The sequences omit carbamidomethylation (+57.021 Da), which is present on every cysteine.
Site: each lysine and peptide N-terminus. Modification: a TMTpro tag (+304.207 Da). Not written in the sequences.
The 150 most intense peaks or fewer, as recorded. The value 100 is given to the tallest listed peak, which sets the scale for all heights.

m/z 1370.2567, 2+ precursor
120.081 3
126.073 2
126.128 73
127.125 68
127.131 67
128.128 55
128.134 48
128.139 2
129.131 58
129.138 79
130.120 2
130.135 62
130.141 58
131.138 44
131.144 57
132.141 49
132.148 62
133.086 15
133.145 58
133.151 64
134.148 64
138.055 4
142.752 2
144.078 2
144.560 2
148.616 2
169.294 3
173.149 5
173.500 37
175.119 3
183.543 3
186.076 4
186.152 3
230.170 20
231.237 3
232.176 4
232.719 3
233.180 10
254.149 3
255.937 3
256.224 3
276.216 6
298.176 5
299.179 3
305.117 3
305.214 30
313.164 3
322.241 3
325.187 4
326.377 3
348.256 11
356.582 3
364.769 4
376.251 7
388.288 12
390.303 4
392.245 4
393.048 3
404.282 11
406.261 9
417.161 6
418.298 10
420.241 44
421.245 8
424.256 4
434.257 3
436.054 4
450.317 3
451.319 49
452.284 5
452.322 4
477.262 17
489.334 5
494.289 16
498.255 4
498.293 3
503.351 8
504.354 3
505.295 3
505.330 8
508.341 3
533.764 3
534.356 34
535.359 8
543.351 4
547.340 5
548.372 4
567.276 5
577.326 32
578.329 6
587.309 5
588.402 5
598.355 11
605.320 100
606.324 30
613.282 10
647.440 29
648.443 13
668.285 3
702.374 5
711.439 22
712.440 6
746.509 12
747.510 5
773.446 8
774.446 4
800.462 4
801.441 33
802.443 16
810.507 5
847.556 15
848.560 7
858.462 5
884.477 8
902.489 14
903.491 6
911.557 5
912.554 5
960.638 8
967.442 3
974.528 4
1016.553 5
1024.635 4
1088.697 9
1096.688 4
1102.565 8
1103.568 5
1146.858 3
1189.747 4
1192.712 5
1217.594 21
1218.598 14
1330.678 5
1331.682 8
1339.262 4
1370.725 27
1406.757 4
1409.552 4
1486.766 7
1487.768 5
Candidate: DGQPVTAEDLGVTGALTVLM[Oxidation]K
Confidence: 99%
Theoretical neutral mass: 2738.5021 Da
Share of listed intensity explained: 81%
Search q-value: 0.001
Observed mass: 2738.499 Da
Identified fragments: 126.13 [reporter ion], 127.13 [reporter ion], 127.13 [reporter ion], 128.13 [reporter ion], 128.13 [reporter ion], 128.14 [reporter ion], 129.13 [reporter ion], 129.14 [reporter ion], 130.14 [reporter ion], 130.14 [reporter ion], 131.14 [reporter ion], 131.14 [reporter ion], 132.14 [reporter ion], 132.15 [reporter ion], 133.15 [reporter ion], 133.15 [reporter ion], 134.15 [reporter ion], 298.18 [int PVT], 305.21 [tag ion], 325.19 [int QPV], 392.25 [a1], 417.16 [int TAED], 420.24 [b1], 421.25 [b1 iso1], 451.32 [y1], 452.32 [y1 iso1], 477.26 [b2], 498.26 [int PVTAE], 534.36 [y2-CH4SO], 535.36 [y2-CH4SO iso1], 577.33 [a3], 578.33 [a3 iso1], 587.31 [b3-H2O], 598.36 [y2], 605.32 [b3], 606.32 [b3 iso1], 613.28 [int PVTAED], 647.44 [y3-CH4SO], 648.44 [y3-CH4SO iso1], 702.37 [b4], 711.44 [y3], 712.44 [y3 iso1], 746.51 [y4-CH4SO], 747.51 [y4-CH4SO iso1], 773.45 [a5], 774.45 [a5 iso1], 801.44 [b5], 802.44 [b5 iso1], 810.51 [y4], 847.56 [y5-CH4SO], 848.56 [y5-CH4SO iso1], 884.48 [b6-H2O], 902.49 [b6], 903.49 [b6 iso1], 911.56 [y5], 912.55 [y5 iso1], 960.64 [y6-CH4SO], 1024.64 [y6], 1088.70 [y8-CH4SO], 1102.57 [b8], 1103.57 [b8 iso1], 1189.75 [y9-CH4SO], 1217.59 [b9], 1218.60 [b9 iso1], 1330.68 [b10], 1331.68 [b10 iso1], 1486.77 [b12], 1487.77 [b12 iso1]

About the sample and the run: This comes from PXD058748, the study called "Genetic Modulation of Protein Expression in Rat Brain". Sample origin: Rattus norvegicus. Sample details: material: whole brain. Protein cleavage by trypsin. Fragmentation: HCD; instrument: Orbitrap Fusion.